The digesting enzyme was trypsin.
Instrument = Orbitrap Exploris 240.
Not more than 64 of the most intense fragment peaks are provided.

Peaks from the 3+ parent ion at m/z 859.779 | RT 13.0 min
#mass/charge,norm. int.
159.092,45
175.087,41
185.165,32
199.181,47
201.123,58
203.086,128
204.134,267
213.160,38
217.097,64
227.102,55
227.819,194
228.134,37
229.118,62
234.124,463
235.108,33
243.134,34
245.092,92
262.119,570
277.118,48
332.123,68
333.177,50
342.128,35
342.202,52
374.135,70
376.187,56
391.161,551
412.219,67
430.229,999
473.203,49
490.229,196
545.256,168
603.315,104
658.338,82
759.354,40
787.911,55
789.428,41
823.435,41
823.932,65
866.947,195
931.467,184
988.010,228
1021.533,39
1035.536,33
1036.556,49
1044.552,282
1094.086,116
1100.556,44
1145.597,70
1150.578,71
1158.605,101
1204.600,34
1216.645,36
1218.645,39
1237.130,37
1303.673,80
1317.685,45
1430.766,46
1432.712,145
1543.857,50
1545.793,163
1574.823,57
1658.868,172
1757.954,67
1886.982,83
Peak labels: 204.13 y2 | 333.18 y3 | 430.23 y4 | 545.26 y5 | 658.34 y6 | 1218.65 y11 | 1574.82 y15 | 787.91 y15^2 | 823.44 y16^2 | 866.95 y17^2 | 931.47 y18^2 | 988.01 y19^2 | 1044.55 y20^2 | 1094.09 y21^2 | 1158.61 y22^2 | 262.12 b2 | 391.16 b3 | 490.23 b4 | 603.32 b5 | 412.22 y4-H2O | 245.09 b2-NH3 | 374.14 b3-NH3 | 473.20 b4-NH3 | 234.12 a2 | 185.17 internal VL-CO | 201.12 internal EV-CO | 213.16 internal VL | 227.10 internal PE | 229.12 internal EV | 243.13 internal IE | 277.12 internal FE | 342.13 internal DPE | 342.20 internal EVL | 376.19 internal FEV | 823.93 y16^2 isotope
Peptide call: NFEVLIESAGLADRGTFVIDPEGK [0.99]
Modified residues: none
Molecular formula: C115H181N29O38
Matched intensity: 74%
Backbone bonds with an ion: 14 of 23
Precursor neutral mass: 2576.315 Da